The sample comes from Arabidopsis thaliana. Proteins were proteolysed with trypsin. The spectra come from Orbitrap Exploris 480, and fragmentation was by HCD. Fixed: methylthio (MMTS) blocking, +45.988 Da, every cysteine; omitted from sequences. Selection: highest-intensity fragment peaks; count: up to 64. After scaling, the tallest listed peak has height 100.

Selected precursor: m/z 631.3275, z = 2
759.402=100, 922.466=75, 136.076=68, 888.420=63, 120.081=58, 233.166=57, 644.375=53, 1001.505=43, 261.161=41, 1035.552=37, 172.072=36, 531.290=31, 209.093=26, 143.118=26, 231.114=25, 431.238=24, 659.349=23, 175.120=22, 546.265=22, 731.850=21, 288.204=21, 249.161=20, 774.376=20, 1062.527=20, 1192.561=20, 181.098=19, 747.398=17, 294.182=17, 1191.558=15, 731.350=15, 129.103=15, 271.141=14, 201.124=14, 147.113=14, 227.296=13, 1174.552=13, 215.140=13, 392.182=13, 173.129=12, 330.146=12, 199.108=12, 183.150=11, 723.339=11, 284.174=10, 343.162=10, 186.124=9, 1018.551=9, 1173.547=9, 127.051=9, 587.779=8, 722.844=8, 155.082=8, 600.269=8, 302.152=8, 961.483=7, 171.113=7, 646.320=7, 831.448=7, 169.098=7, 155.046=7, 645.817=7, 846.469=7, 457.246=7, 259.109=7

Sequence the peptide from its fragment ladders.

Precursor: m/z 631.3275; charge: 2+; neutral mass: 1260.640 Da.

From the C-terminus, the y series, with water plus one proton (19.018) as its origin:
y1 175.120: +156.102 = R
y2 288.204: +113.084 = L/I
y4 531.290: +243.086 = a gap, perhaps D + Q, or E + N, or G + W
y5 644.375: +113.085 = L/I
y6 759.402: +115.027 = D
y7 922.466: +163.064 = Y
y8 1035.552: +113.086 = L/I
Spacing between the final y ion and MH+: 226.10 = a gap, perhaps E + P

So far the sequence reads [226.10]LYDL[243.086]LR, with masses in place of the unread parts. Read L as L or I.

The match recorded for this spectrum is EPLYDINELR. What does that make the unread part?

- EP: calculated 226.095, observed 226.10
- NE: calculated 243.086, observed 243.086
Its calculated mass is 1260.635 Da, and the precursor gives 1260.640.

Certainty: confident
Peak annotations:
ion	m/z
y1	175.12
y2	288.20
y4	531.29
y5	644.38
y6	759.40
y7	922.47
y8	1035.55
b2-H2O	209.09
b5-H2O	600.27
a2	199.11
internal DIN	343.16
internal LYD	392.18
Y immonium	136.08